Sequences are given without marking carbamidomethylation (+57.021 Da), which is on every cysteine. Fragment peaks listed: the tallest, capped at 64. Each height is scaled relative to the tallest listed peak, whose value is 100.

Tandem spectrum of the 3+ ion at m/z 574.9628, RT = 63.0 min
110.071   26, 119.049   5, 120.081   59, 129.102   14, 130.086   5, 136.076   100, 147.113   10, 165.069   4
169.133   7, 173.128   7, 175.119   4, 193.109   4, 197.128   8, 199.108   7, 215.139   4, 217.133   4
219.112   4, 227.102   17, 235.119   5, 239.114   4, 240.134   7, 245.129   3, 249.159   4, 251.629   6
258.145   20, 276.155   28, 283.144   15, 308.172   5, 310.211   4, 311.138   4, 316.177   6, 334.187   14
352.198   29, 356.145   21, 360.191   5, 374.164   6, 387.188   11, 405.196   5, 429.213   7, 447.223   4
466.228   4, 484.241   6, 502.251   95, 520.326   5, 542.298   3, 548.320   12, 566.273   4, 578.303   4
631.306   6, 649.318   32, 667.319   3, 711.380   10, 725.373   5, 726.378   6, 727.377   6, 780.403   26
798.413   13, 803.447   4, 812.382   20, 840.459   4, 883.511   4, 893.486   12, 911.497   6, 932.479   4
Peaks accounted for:
110.071 → immonium H
120.081 → immonium F
129.102 → y1-18
130.086 → y1-17
136.076 → immonium Y
147.113 → y1
197.128 → b2-18
199.108 → PE-28 internal
215.139 → b2
217.133 → FP-28 internal
227.102 → PE internal
235.119 → HP internal
239.114 → TH internal
245.129 → FP internal
251.629 → y4(2+)
258.145 → y2-18
276.155 → y2
283.144 → YF-28 internal
311.138 → YF internal
334.187 → b3-18
352.198 → b3
356.145 → PEE internal
360.191 → PVY internal
387.188 → y3-18
405.196 → y3
447.223 → PVYS internal
484.241 → y4-18
502.251 → y4
520.326 → a5
548.320 → b5
631.306 → y5-18
649.318 → y5
711.380 → b6
780.403 → b7-18
798.413 → b7
812.382 → y6
893.486 → b8-18
911.497 → b8
Possible peptides:
- ITHPVYSLYFPEEK, almost certain
Calculated monoisotopic mass: 1721.8665 Da
Protein: Translocation protein SEC63 homolog (SEC63, Q9UGP8)
Residues: 634-647
Precursor neutral mass: 1721.867 Da
Order taken from the database: I1-T2, P4-V5

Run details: The sample material stems from Homo sapiens. Sample conditions: strain: VCaP; material: prostate cancer cell line. Digest: trypsin. Acquired on Q Exactive Plus with HCD.